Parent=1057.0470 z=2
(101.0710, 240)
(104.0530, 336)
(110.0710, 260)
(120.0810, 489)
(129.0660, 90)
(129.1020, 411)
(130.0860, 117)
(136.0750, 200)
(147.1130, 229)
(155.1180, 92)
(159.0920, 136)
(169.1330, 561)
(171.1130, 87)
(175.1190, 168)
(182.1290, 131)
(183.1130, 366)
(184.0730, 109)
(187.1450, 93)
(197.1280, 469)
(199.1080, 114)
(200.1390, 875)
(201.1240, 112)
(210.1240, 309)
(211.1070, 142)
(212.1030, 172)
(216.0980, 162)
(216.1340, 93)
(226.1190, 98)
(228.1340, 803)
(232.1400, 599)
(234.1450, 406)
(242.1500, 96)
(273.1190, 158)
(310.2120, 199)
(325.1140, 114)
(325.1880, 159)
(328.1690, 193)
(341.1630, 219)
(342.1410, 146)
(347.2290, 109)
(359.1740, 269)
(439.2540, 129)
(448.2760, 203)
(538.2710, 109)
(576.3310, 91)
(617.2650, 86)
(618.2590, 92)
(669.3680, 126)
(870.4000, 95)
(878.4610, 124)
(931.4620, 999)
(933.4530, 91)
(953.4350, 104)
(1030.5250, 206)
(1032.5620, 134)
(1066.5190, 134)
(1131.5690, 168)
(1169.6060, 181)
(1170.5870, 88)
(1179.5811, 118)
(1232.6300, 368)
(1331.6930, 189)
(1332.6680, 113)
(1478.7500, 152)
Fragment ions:
y1: 147.1130
y2: 234.1450
y3: 347.2290
y4: 448.2760
y5: 576.3310
y9: 1032.5620
y10: 1169.6060
b2: 228.1340
b3: 359.1740
y1-H2O: 129.1020
y1-NH3: 130.0860
y2-H2O: 216.1340
b2-H2O: 210.1240
b2-NH3: 211.1070
b3-H2O: 341.1630
b5-NH3: 538.2710
a1: 101.0710
a2: 200.1390
int. PV-CO: 169.1330
int. IS-H2O: 183.1130
int. PV: 197.1280
int. IS: 201.1240
int. LQ: 242.1500
int. PVI: 310.2120
int. VMP: 328.1690
int. PVIE: 439.2540
imm M: 104.0530
imm H: 110.0710
imm F: 120.0810
Call: QVMPVIEFHDDLLQTISK 99%
Modified residues: none; Calculated monoisotopic mass: 2112.0925 Da; Backbone bonds with an ion: 9 of 17; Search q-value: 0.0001; From protein: NIMA-interacting protein TinC (NCU03125, Q7SFX0); Taxon: Neurospora crassa

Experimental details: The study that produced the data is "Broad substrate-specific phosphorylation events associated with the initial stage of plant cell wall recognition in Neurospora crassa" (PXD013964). Sampled organism(s): Neurospora crassa. Sample details: strain: FGSC 2489; genotype: wild type; medium: Vogel's salts, pre-grown on 2% sucrose; treatment: glucomannodextrins; dose: 2 mM; time: 2 minute. The protein sample was treated with trypsin for digestion. Acquisition instrument: Q Exactive.